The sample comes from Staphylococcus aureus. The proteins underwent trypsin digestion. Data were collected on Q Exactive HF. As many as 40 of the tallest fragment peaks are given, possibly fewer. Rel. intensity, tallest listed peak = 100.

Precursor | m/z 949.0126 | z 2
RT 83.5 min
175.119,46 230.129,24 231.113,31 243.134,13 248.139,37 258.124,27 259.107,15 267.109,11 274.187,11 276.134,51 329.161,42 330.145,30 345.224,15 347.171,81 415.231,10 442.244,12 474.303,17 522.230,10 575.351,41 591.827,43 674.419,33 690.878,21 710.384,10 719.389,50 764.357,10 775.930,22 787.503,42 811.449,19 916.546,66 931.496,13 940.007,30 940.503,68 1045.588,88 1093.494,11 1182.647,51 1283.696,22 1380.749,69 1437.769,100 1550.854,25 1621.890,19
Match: QFALGPTHEELVTSIVR, secure
Modified residues: none
Matched intensity: 91%
Neutral mass: 1896.011 Da
Matched peaks:
* 1437.769 = y(13)
* 1045.588 = y(9)
* 347.171 = b(3)
* 1380.749 = y(12)
* 940.503 = precursor-NH3++
* 916.546 = y(8)
* 1182.647 = y(10)
* 276.134 = b(2)
* 719.389 = y(13)++
* 175.119 = y(1)
* 591.827 = y(10)++
* 787.503 = y(7)
* 329.161 = b(3)-H2O
* 575.351 = y(5)
* 248.139 = a(2)
* 674.419 = y(6)
* 330.145 = b(3)-NH3
* 940.007 = precursor-H2O++
* 258.124 = b(2)-H2O
* 1550.854 = y(14)
* 775.930 = y(14)++
* 1283.696 = y(11)
* 690.878 = y(12)++
* 811.449 = y(15)++
* 1621.890 = y(15)
* 474.303 = y(4)
* 259.107 = b(2)-NH3
* 243.134 = int EL
* 442.244 = b(4)-H2O
* 267.109 = int HE
* 274.187 = y(2)
* 1093.494 = b(10)-NH3
* 710.384 = y(13)-H2O++